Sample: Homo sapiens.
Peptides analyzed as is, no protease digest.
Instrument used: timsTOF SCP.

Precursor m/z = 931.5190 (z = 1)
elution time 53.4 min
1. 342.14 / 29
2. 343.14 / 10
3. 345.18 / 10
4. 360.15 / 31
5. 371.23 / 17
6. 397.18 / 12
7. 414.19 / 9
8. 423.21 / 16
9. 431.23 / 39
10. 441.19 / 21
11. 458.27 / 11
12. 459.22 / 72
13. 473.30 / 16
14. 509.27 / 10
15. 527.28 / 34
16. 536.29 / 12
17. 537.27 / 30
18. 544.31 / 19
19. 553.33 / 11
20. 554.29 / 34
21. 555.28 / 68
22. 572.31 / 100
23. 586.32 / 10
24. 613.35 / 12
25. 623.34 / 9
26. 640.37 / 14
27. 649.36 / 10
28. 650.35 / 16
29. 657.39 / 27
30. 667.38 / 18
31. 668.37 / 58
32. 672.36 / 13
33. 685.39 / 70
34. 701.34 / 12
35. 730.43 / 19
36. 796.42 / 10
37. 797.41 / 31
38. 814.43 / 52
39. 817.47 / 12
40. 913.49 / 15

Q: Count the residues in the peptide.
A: The peptide is 9 residues long.

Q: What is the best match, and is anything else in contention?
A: NSTGVLLEV
P(correct): 99%

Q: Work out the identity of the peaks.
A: [(572.31, "b6"), (459.22, "b5"), (685.39, "b7"), (555.28, "b6-NH3"), (668.37, "b7-NH3"), (814.43, "b8"), (431.23, "a5"), (554.29, "b6-H2O"), (360.15, "b4"), (797.41, "b8-NH3"), (342.14, "b4-H2O"), (657.39, "a7"), (544.31, "a6"), (730.43, "y7"), (667.38, "b7-H2O"), (371.23, "TGVL internal"), (473.30, "y4"), (913.49, "precursor-H2O"), (817.47, "y8"), (343.14, "b4-H2O iso1"), (796.42, "b8-H2O"), (345.18, "STGV internal")]

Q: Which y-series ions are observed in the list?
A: y4, y7 and y8.

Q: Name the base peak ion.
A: What appears at m/z 572.31 is b6, namely the first 6 residues (NSTGVL), charge 1+.

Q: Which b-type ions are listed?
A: b4, b5, b6, b7 and b8.